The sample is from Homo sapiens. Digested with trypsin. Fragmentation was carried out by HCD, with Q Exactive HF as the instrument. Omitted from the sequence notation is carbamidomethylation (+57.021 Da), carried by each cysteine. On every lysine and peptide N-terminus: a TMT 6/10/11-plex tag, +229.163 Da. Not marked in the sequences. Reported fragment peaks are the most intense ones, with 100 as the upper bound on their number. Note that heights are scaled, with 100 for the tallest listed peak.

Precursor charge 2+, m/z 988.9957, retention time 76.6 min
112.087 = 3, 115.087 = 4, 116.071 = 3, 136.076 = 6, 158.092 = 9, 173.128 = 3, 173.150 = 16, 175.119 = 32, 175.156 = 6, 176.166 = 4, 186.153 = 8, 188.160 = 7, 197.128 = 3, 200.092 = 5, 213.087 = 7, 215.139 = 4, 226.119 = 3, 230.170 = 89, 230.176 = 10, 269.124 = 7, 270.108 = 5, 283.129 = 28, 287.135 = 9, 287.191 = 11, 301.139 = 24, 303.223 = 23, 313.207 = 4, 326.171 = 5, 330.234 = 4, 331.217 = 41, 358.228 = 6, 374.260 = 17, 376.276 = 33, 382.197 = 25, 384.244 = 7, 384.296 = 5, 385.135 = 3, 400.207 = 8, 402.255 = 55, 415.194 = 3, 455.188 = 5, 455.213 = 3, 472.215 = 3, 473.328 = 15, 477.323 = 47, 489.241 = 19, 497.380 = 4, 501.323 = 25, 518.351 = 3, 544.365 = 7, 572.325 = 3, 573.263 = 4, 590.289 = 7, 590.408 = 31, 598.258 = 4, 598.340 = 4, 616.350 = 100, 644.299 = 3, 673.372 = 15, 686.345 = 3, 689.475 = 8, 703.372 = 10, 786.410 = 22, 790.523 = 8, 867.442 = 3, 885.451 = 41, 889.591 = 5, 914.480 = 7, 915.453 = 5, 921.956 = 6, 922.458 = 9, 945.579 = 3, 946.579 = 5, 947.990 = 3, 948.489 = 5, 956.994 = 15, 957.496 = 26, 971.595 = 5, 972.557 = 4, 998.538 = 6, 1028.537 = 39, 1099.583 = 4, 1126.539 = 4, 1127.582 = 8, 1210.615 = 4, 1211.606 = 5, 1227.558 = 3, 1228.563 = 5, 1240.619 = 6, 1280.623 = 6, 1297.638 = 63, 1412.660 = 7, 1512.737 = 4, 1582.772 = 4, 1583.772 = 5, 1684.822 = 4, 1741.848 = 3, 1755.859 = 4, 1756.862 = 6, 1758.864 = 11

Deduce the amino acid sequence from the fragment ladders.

Converting the precursor at m/z 988.9957 (2+) to neutral mass gives 1975.977 Da.

y series read C-terminus first; origin at water plus a proton (19.018):
y1 175.119: +156.101 = R
y 489.241: +314.122 = possibly Q + W (order not shown)
y 590.289: +101.048 = T
y 703.372: +113.083 = L/I
From the last y ion to the whole peptide (MH+): 1273.61 = a stretch of undetermined residues

b fragments, read from the N-terminus, starting with one proton (1.007):
b1 331.217: +330.210 = T with the terminal +229.16
b2 402.255: +71.038 = A
b3 501.323: +99.068 = V
b4 616.350: +115.027 = D
b5 673.372: +57.022 = G
b7 885.451: +212.079 = possibly D + P (order not shown)
b8 998.538: +113.087 = L/I
b9 1127.582: +129.044 = E

Given the precursor mass, the b ion at 1127.582 and the y ion at 703.372 break bonds that are 147.04 apart: M(+15.99)

These singly charged ions give only part of the sequence: TAVDG[212.079 Da]LEM(+15.99)LT[314.122 Da]R. L stands for leucine or isoleucine, which have the same mass.

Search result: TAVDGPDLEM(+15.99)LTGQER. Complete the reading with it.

- PD: calculated 212.080, observed 212.079
- GQE: calculated 314.123, observed 314.122
Calculated mass 1975.972 Da; observed 1975.977 Da.

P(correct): 0.99
Peak identities:
mz,ion
112.087,immonium R-17
158.092,y1-17
175.119,y1
230.170,tag ion
270.108,DGP internal
287.135,y2-17
303.223,a1
326.171,PDL internal
331.217,b1
374.260,a2
384.244,b2-18
385.135,DGPD internal
402.255,b2
415.194,y3-17
455.213,PDLE internal
472.215,y4-17
473.328,a3
489.241,y4
501.323,b3
573.263,y5-17
590.289,y5
598.340,b4-18
616.350,b4
644.299,y11-17^2
673.372,b5
686.345,y6-17
703.372,y6
786.410,y7-64
867.442,b7-18
885.451,b7
915.453,y8-64
956.994,precursor-64^2
957.496,precursor-64^2 M+1
998.538,b8
1028.537,y9-64
1099.583,a9
1127.582,b9
1210.615,b10-64
1240.619,y11-64
1297.638,y12-64
1412.660,y13-64
1582.772,y15-64
1583.772,y15-64 M+1